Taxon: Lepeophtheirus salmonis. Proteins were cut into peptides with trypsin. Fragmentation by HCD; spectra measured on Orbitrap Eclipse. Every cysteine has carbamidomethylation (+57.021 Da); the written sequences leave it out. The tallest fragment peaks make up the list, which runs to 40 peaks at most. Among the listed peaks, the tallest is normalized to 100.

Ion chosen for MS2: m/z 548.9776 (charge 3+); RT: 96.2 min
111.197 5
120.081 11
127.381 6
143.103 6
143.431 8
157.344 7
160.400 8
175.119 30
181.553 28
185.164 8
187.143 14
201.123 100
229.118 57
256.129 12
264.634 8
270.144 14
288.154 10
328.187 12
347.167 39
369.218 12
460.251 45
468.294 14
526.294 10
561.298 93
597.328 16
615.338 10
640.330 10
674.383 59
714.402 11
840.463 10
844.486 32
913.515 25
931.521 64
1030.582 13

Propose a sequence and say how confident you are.
DLVSSLVSGLLTIGDR
Reliability: very strong
Runners-up: none found

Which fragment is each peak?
{"y1 +R": 175.119, "y3 +GD": 347.167, "y4 +I": 460.251, "y5 +T": 561.298, "y6 +L": 674.383, "y8 +GL": 844.486, "y9 +S": 931.521, "y10 +V": 1030.582, "b2 +DL": 229.118, "b3 +V": 328.187, "b6 +SSL": 615.338, "b7 +V": 714.402, "y9-H2O": 913.515, "b6-H2O": 597.328, "a2": 201.123, "int. SSL-H2O": 270.144, "int. SSL": 288.154}

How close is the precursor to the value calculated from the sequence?
Computed m/z 548.9771, giving +1.0 ppm error.

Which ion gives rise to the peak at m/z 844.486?
m/z 844.486 is identified as y8, representing the last 8 residues (GLLTIGDR), charge 1+.